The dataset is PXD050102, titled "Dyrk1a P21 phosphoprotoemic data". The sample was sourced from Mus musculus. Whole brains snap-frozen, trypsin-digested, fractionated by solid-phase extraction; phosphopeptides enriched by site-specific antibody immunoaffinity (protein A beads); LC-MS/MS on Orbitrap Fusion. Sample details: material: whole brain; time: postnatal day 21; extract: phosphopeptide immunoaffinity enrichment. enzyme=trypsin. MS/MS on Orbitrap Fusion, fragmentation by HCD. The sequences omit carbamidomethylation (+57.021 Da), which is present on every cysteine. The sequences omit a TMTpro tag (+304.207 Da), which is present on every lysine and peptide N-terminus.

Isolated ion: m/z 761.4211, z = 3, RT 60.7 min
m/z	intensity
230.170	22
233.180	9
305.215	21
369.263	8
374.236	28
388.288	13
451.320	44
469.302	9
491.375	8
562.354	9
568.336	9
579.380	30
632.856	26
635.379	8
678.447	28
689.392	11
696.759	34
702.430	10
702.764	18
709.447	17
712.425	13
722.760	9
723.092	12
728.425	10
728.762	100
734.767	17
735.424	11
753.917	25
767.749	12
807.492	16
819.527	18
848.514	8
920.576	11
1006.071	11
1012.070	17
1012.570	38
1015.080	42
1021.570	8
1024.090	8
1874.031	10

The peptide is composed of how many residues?
The peptide has 11 residues.

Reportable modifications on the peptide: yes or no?
Yes. To be listed: phosphorylation on S4.

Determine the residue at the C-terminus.
K, lysine.

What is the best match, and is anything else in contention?
KAES[Phospho]EELEVQK (secure, 99%)

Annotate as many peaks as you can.
305.215 cleaved tag, 369.263 b1++, 451.320 y1, 469.302 b3++, 562.354 y2-NH3, 568.336 b5-H3PO4++, 579.380 y2, 632.856 b6-H3PO4++, 678.447 y3, 689.392 b7-H3PO4++, 728.762 parent-H3PO4+++, 753.917 b8-H3PO4++, 807.492 y4, 920.576 y5